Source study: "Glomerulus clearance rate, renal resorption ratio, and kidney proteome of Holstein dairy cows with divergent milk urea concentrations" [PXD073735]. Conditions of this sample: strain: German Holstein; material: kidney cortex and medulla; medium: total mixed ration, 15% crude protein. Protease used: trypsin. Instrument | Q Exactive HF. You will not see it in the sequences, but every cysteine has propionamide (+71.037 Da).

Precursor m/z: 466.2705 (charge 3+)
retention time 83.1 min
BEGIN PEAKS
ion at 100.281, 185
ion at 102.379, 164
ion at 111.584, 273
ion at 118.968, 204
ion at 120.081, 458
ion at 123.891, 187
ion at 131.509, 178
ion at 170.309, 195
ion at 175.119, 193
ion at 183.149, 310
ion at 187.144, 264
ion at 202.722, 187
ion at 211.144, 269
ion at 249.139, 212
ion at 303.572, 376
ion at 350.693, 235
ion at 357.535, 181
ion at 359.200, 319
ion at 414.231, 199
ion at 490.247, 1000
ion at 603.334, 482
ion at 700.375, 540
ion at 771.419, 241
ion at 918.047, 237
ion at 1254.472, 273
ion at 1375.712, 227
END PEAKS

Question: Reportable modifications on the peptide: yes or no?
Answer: No, there is none to report.

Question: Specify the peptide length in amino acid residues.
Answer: It has 13 residues.

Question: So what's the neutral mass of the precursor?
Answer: By the relation M = (m/z − 1.00728) × 3, M is 1395.790 Da.

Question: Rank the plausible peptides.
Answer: TLAQVLAPLMSPR (secure)

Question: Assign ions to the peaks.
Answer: y1 at 175.12; int(PL-CO) at 183.15; a2 at 187.14; int(PL) at 211.14; y6++ at 350.69; y3 at 359.20; b4 at 414.23; y4 at 490.25; y5 at 603.33; y6 at 700.38; y7 at 771.42